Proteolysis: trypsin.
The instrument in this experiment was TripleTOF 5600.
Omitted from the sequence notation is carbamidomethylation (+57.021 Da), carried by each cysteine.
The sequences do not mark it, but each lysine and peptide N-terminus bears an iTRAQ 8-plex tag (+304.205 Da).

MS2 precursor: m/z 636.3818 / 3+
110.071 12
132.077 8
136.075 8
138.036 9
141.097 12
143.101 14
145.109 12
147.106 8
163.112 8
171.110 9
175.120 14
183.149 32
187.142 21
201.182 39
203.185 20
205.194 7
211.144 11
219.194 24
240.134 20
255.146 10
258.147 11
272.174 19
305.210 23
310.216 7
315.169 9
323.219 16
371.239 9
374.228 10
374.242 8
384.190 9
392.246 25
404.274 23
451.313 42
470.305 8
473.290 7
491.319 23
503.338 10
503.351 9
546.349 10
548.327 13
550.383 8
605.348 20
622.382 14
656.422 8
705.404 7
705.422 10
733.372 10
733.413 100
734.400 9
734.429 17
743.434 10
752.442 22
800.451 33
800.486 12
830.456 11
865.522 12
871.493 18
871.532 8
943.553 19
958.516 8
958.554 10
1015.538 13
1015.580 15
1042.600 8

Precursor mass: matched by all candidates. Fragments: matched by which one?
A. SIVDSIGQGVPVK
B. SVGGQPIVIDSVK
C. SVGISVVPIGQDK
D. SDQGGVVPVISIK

B; SVGGQPIVIDSVK.

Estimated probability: 0.99
Assigned peaks: 305.210: tag ion; 392.246: b1; 451.313: y1; 473.290: b2-H2O; 491.319: b2; 548.327: b3; 550.383: y2; 605.348: b4; 733.413: b5; 734.429: y4-H2O; 752.442: y4; 830.456: b6; 865.522: y5; 943.553: b7; 1042.600: b8